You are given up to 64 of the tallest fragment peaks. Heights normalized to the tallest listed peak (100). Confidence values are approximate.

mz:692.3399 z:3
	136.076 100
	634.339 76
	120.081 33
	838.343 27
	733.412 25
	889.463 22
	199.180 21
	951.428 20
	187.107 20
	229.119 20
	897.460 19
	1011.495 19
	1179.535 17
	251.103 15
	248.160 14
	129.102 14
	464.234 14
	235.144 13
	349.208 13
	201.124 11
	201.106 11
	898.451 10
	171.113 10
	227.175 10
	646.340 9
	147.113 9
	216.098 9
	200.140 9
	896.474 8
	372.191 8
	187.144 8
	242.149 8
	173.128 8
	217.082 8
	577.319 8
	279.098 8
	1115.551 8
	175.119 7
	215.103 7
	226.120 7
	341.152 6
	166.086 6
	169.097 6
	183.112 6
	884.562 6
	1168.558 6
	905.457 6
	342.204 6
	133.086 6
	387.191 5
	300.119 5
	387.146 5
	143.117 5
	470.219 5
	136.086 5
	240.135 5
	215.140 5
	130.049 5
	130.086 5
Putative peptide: YPM(ox)GPFELLDYVGLDTTK
Assignment confidence: 98%
Other possibilities: none
Modified residues: oxidation on M3 | Chemical formula: C96H143N19O30S | Intensity explained: 66% | Protein match: Hydroxyacyl-coenzyme A dehydrogenase, mitochondrial (Hadh, Q61425) | Protein positions: 254-271 | Protein's organism: Mus musculus
Fragment annotation:
m/z 120.081: imm. F
m/z 129.102: y1-H2O+
m/z 130.086: y1-NH3+
m/z 136.076: imm. Y
m/z 143.117: GL-CO internal
m/z 147.113: y1+
m/z 171.113: GL internal
m/z 199.180: LL-CO internal
m/z 201.124: LD-CO internal
m/z 217.082: DT internal
m/z 227.175: LL internal
m/z 229.119: LD internal
m/z 248.160: y2+
m/z 251.103: DY-CO internal
m/z 279.098: DY internal
m/z 342.204: LLD internal
m/z 349.208: y3+
m/z 464.234: y4+
m/z 577.319: y5+
m/z 634.339: y6+
m/z 733.412: y7+
m/z 838.343: b7+
m/z 896.474: y8+
m/z 951.428: b8+
m/z 1011.495: y9+
m/z 1179.535: b10+

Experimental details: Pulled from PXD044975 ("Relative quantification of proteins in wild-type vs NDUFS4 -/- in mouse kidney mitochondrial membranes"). The sample under study is from Mus musculus. Experimental condition: material: kidney mitochondrial membranes; genotype: Ndufs4 knockout (-/-); health: Leigh syndrome model; time: age 4-5 weeks. Peptides were generated by digestion with trypsin. The measurements used Q Exactive HF as the mass spectrometer and HCD for fragmentation.